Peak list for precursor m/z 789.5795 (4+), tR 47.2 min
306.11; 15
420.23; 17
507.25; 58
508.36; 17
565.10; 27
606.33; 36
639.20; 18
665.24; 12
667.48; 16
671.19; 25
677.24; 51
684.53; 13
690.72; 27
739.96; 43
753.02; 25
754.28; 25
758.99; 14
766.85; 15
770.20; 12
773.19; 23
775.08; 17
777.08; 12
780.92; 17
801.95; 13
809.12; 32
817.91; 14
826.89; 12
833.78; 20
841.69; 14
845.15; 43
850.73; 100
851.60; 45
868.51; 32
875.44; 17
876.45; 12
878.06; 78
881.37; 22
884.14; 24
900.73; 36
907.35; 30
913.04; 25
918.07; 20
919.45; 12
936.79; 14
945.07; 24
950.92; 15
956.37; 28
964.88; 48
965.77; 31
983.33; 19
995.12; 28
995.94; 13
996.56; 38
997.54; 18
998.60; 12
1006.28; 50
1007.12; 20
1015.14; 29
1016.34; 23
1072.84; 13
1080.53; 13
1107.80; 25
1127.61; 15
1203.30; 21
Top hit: GHNDGEDSLTHTDVSSFQTMDQM[Oxidation]VSNMR
Conf.: 90%
Modifications: oxidation on M23
Calculated monoisotopic mass: 3154.3026 Da
Precursor error: -4.3 ppm
Intensity explained: 36%
Cleavages seen: 12 of 27
Protein match: Myeloid leukemia factor 1 (MLF1, P58340)
Location: 56-83
Species: Homo sapiens
Precursor neutral mass: 3154.289 Da
Marked peaks:
306.11; 15 "y2"
420.23; 17 "y3"
507.25; 58 "y4"
508.36; 17 "y4 isotope"
565.10; 27 "?"
606.33; 36 "y5"
639.20; 18 "?"
665.24; 12 "?"
667.48; 16 "?"
671.19; 25 "?"
677.24; 51 "b19 3+"
684.53; 13 "?"
690.72; 27 "?"
739.96; 43 "b14 2+"
753.02; 25 "?"
754.28; 25 "?"
758.99; 14 "?"
766.85; 15 "?"
770.20; 12 "?"
773.19; 23 "?"
775.08; 17 "?"
777.08; 12 "?"
780.92; 17 "?"
801.95; 13 "b22 3+"
809.12; 32 "?"
817.91; 14 "?"
826.89; 12 "b16 2+"
833.78; 20 "?"
841.69; 14 "?"
845.15; 43 "?"
850.73; 100 "b23 3+"
851.60; 45 "?"
868.51; 32 "?"
875.44; 17 "?"
876.45; 12 "?"
878.06; 78 "?"
881.37; 22 "y7"
884.14; 24 "?"
900.73; 36 "b17 2+"
907.35; 30 "?"
913.04; 25 "?"
918.07; 20 "?"
919.45; 12 "?"
936.79; 14 "?"
945.07; 24 "?"
950.92; 15 "?"
956.37; 28 "?"
964.88; 48 "b18 2+"
965.77; 31 "?"
983.33; 19 "?"
995.12; 28 "?"
995.94; 13 "?"
996.56; 38 "y8"
997.54; 18 "y8 isotope"
998.60; 12 "?"
1006.28; 50 "?"
1007.12; 20 "?"
1015.14; 29 "b19 2+"
1016.34; 23 "?"
1072.84; 13 "?"
1080.53; 13 "b20 2+"
1107.80; 25 "?"
1127.61; 15 "y9"
1203.30; 21 "?"

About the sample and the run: Organism of origin: Homo sapiens. Digest: trypsin. Setup: LTQ Orbitrap Velos, CID. Fragment tolerance: 0.5 m/z.